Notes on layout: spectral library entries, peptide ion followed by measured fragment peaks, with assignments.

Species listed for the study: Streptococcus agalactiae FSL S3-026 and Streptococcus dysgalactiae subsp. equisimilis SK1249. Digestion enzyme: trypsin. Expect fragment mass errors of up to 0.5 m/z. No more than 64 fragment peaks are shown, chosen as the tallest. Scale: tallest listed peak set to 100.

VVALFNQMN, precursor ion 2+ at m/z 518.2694
264.05 3 y2
270.16 5 b3
355.34 2
383.23 13 b4
384.27 3 b4 M+1
389.30 2
392.19 6 y3
393.19 2 y3 M+1
417.28 2
418.30 2
431.22 5
432.22 3
472.10 2
473.18 3
478.88 3
481.05 2
482.24 2
483.21 3
484.33 2
485.54 2
486.62 2
487.49 2
488.46 4
489.24 4 y4-NH3
490.26 4
491.42 4
492.49 2
494.98 3
495.77 6
496.48 8
497.57 5
498.54 4
499.30 7
500.16 8
501.37 16
502.27 16
503.22 8
504.35 9
505.29 14
506.24 100 y4
507.38 36 y4 M+1
508.44 21
509.54 13
510.52 9
530.35 83 b5
531.35 25 b5 M+1
532.35 3
574.83 3
627.61 2
636.21 2
644.39 6 b6
645.25 2 b6 M+1
653.27 13 y5
654.35 5 y5 M+1
655.45 2
672.55 2
721.01 5
766.38 7 y6
767.46 3 y6 M+1
772.44 5 b7
773.52 2 b7 M+1
903.51 18 b8
904.54 11 b8 M+1
905.50 2
Match confidence: confident

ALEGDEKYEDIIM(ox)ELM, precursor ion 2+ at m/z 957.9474
390.18 8
503.23 7
539.25 16 y4
652.35 17 y5
653.34 5 y5 M+1
737.41 5
743.35 6 b7
762.61 8
770.25 6
818.08 7
827.16 100 b14++
828.05 25
858.14 5
859.09 6
862.23 8
865.63 9
869.69 27
870.57 6
874.64 15
875.55 5
880.54 6 y7
881.40 7
882.45 8
883.69 100 b15++
884.60 27
897.58 9
900.71 11
904.05 35
906.54 6 b8
926.23 11
927.14 9
935.48 7
937.19 6
938.35 8
939.60 8
940.69 17
941.81 9
942.64 8
943.87 9
945.99 7
947.60 5
972.92 6
1001.11 5
1005.21 7
1034.27 7
1035.49 14 b9
1036.56 8 b9 M+1
1073.07 5
1080.61 5
1090.64 5
1129.55 10
1130.15 7
1144.63 5
1150.63 10 b10
1151.63 7 b10 M+1
1157.82 12
1158.56 13
1220.81 9
1263.64 28 b11
1264.65 19 b11 M+1
1376.69 34 b12
1377.73 21 b12 M+1
1378.68 8
1523.76 7 b13
Match confidence: probable

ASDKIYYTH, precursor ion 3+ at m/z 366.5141
131.01 2 a2
158.99 8 b2
228.98 2
244.18 13
258.16 3
292.24 11 y4++
293.12 2
321.15 2
321.96 3
322.96 2
325.76 17
326.94 2
330.49 2
331.34 2
333.39 2
337.10 2
338.04 2
339.48 14 b6++ or y5-H2O++
340.35 6
342.91 3
343.87 2
344.87 4
346.04 7
346.86 16
347.83 14
349.00 16 y5++
349.89 10
351.05 8
352.10 5
352.89 5
353.90 7
354.95 11
355.91 11
356.91 15
357.87 17
358.73 10
359.47 9
360.26 2
397.63 4
402.01 3
405.66 2
412.81 3
414.76 3
416.10 3
418.73 2
420.17 17 y3
421.30 4
450.34 5
454.43 4
461.59 3
470.39 100 y7++
471.30 12
482.99 2
504.11 3
505.06 5
505.98 3
509.98 2
513.94 63 y8++
514.99 16
516.08 3
518.90 67
519.84 11
583.19 8 y4
584.26 3 y4 M+1
Match confidence: confident

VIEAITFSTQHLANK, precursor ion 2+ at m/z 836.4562
332.14 15 y3
413.21 34 b4
445.22 17 y4
496.25 10
526.30 14 b5
582.34 31 y5
583.31 10 y5 M+1
627.44 13 b6
643.34 19
666.04 30 y12++
689.23 9
710.52 11
721.63 12
730.57 61 y13++
731.49 11
742.00 10
743.01 15
746.76 18
747.49 12
756.41 18 b7-H2O
757.46 9 b7-H2O M+1
803.52 11
805.68 12
806.39 10
809.51 9
810.58 9
811.51 31 y7
812.51 31
813.64 19
814.60 20
815.41 13
816.66 13
817.60 24
818.67 51
819.55 33
820.46 20
821.59 13
825.67 60
826.60 42
827.50 28
853.34 34
854.39 11
894.39 30
898.46 61 y8
899.45 26 y8 M+1
966.41 17
1045.52 54 y9
1046.54 31 y9 M+1
1065.50 16
1129.54 11 y10-NH3
1146.56 100 y10
1147.54 60 y10 M+1
1148.55 21
1227.66 18 b11
1228.56 12 b11 M+1
1259.72 20 y11
1260.69 12 y11 M+1
1340.66 32 b12
1341.66 22 b12 M+1
1411.65 29 b13
1412.68 19 b13 M+1
1525.78 11 b14
1526.71 14
1527.70 10
Match confidence: confident

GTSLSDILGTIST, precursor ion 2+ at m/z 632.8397
207.13 6 y2
284.24 6
320.15 26 y3
395.16 11
403.01 7
421.28 5 y4
442.32 5
446.29 10 b5
460.30 7 y5-H2O
478.25 66 y5
479.28 12 y5 M+1
513.25 7
549.21 12
550.00 12
561.30 12 b6
570.29 5
573.49 8
584.36 6
591.36 36 y6
592.39 11 y6 M+1
593.38 6
597.07 9
605.72 8
606.61 9
611.50 6
613.07 7
614.76 100
615.46 54
616.56 20
617.38 5
618.41 7
620.45 6
621.69 5
622.87 26
623.94 38 p-H2O++
656.35 4 b7-H2O
674.35 32 b7
675.43 12 b7 M+1
683.40 6
704.41 7 y7
754.51 5
766.72 8
769.52 9 b8-H2O
770.49 5 b8-H2O M+1
787.44 66 b8
788.46 28 b8 M+1
789.47 8
819.50 12 y8
820.50 5 y8 M+1
844.49 6 b9
868.43 8
869.49 7
906.54 8 y9
917.48 6 a10
945.52 51 b10
946.52 22 b10 M+1
969.54 5
1030.58 9 a11
1058.62 23 b11
1059.62 12 b11 M+1
1097.50 23
1098.54 22
1099.60 7
1145.72 6 b12
Match confidence: confident